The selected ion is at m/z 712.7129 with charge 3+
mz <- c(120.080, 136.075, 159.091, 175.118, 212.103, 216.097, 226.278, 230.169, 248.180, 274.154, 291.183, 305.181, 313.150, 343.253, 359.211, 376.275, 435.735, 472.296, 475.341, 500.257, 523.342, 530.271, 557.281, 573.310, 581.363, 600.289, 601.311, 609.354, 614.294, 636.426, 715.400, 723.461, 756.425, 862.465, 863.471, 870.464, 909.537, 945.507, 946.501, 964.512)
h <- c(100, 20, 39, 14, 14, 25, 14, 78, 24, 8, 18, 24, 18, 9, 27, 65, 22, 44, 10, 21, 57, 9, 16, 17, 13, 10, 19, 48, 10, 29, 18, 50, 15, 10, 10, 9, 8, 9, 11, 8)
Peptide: [+229.1629]-ELHFNENNWSLFK[+229.1629] (0.99)
PTMs: a TMT 6/10/11-plex tag on the N-terminus and a TMT 6/10/11-plex tag on K13
Elemental formula: C94[13C]8H148N22[15N]2O26
Calculated mass: 2135.1206 Da
Error: -1.7 ppm
Bonds covered: 12 of 12
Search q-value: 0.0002
Fragment matches:
- immonium F, 120.080
- tag ion, 230.169
- y1, 376.275
- y2, 523.342
- y4, 723.461
- b3, 609.354
- b2, 472.296
- immonium W, 159.091
- y3, 636.426
- b1, 359.211
- b3²⁺, 305.181
- b5²⁺, 435.735
- b6²⁺, 500.257
- b7²⁺, 557.281
- b4, 756.425
- a3, 581.363
- b8²⁺, 614.294
- b5, 870.464
- y5, 909.537

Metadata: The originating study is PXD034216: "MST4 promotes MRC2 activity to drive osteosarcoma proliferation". Sampled organism(s): Homo sapiens. Sample details: strain: SaOS-2; material: osteosarcoma cells; tmt mix: MST4 overexpression and empty vector control, three replicates each. Peptides were produced with trypsin as the protease. Mass spectrometer Orbitrap Fusion, fragmentation HCD.